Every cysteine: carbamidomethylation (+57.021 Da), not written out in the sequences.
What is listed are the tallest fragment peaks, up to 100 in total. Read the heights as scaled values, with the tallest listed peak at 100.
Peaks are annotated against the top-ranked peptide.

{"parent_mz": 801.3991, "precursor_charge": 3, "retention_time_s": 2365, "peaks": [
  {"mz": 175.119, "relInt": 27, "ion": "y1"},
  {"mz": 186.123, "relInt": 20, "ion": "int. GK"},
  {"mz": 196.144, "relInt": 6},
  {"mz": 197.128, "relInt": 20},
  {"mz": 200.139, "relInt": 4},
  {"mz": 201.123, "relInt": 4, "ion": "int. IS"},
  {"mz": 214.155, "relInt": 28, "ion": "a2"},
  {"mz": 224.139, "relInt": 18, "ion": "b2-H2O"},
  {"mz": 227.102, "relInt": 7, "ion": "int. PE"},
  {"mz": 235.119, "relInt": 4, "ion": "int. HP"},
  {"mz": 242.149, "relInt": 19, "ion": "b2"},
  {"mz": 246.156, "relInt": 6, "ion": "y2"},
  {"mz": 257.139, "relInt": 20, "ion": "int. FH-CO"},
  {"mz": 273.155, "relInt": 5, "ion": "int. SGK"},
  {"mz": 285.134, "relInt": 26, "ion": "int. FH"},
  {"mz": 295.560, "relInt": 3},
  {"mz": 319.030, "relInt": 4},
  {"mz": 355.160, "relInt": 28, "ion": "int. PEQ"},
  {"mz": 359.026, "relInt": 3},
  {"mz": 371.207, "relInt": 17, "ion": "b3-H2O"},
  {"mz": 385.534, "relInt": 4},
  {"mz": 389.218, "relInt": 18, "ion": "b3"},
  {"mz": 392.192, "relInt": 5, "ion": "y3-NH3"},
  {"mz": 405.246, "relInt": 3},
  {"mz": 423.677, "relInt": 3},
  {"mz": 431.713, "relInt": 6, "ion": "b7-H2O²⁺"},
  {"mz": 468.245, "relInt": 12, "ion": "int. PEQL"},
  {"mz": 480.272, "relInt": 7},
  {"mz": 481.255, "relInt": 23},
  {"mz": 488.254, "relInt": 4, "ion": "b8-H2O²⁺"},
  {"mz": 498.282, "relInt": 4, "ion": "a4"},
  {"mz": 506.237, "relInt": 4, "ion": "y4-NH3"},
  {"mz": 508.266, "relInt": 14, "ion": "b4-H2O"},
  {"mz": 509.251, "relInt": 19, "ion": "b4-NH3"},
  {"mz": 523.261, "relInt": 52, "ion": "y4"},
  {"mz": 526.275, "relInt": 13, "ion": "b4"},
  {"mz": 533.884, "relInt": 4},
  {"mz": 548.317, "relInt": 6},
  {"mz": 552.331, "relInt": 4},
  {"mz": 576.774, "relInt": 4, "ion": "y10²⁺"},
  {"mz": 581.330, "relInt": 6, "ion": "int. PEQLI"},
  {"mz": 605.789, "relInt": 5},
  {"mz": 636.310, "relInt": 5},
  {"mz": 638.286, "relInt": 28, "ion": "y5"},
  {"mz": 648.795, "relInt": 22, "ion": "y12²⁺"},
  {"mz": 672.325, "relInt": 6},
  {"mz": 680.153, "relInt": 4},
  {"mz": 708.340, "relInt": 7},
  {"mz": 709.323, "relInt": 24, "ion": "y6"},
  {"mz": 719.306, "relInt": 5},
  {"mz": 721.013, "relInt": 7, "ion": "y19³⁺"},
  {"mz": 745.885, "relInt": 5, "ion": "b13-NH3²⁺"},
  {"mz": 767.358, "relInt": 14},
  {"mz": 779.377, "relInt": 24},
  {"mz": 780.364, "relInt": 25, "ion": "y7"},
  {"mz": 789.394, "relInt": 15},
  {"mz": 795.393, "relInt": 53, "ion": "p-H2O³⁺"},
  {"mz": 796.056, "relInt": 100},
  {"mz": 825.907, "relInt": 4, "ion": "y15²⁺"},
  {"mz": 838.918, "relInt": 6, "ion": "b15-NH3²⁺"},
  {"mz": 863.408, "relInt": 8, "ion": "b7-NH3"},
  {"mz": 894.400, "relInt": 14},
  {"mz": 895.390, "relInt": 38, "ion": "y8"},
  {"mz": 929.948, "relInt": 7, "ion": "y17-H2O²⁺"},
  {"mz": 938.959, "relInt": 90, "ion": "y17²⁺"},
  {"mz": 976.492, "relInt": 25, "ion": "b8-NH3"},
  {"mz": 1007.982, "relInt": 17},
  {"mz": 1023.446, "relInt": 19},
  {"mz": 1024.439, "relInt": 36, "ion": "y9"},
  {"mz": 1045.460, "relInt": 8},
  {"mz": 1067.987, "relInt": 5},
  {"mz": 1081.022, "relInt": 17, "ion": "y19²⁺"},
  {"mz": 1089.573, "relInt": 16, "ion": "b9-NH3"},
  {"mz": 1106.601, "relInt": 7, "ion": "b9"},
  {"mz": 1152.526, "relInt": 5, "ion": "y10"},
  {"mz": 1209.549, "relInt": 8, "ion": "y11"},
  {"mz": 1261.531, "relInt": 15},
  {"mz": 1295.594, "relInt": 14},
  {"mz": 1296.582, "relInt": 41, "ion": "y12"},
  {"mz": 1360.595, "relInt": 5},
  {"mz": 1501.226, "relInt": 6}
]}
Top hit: QLFHPEQLISGKEDAAN[Deamidated]NYAR - 0.99
Modifications: deamidation on N17
Molecular formula: C105H160N30O35
Precursor mass error: +3.8 ppm
Intensity explained: 69%
Cleavages seen: 15 of 20
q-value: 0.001
Order not shown by the fragments: Q1-L2, P5-E6, Q7-I9, N18-Y19

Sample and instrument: Proteins were cut into peptides with trypsin. MS/MS acquired on Q Exactive HF.